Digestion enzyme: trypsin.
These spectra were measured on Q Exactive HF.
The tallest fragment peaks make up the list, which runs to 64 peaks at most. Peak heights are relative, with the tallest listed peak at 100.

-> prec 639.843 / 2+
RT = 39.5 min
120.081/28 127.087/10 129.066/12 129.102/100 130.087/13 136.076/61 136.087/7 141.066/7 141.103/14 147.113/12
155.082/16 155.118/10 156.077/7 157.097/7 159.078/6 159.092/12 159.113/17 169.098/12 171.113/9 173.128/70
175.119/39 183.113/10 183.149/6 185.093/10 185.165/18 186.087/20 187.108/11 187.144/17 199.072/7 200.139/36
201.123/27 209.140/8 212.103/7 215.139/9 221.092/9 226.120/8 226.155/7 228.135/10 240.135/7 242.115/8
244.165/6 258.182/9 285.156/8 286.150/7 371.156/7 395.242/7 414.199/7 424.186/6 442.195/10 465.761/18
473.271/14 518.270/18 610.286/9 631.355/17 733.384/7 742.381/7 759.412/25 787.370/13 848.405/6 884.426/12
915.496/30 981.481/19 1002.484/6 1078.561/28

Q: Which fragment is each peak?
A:
136.08,immonium Y
173.13,a2
175.12,y1
183.11,b2-H2O
201.12,b2
285.16,internal GVQ
286.15,y2-NH3
518.27,y4
631.36,y5
742.38,y6-NH3
759.41,y6
915.50,y8
1078.56,y9

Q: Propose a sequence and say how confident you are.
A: TVYGVQLSQQR [confident]

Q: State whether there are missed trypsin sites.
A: Missed sites: 0.

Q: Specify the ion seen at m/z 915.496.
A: The peak at m/z 915.496 is y8: the last 8 residues (GVQLSQQR), charge 1+.

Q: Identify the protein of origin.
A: Bifunctional phosphoribosylaminoimidazolecarboxamide formyltransferase/IMP cyclohydrolase (Aud_007594, A0A8E0UZ41, Aspergillus udagawae), residues 413 to 423; number of other genes with the same peptide: 5.

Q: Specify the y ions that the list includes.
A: y1, y4, y5, y6, y8 and y9.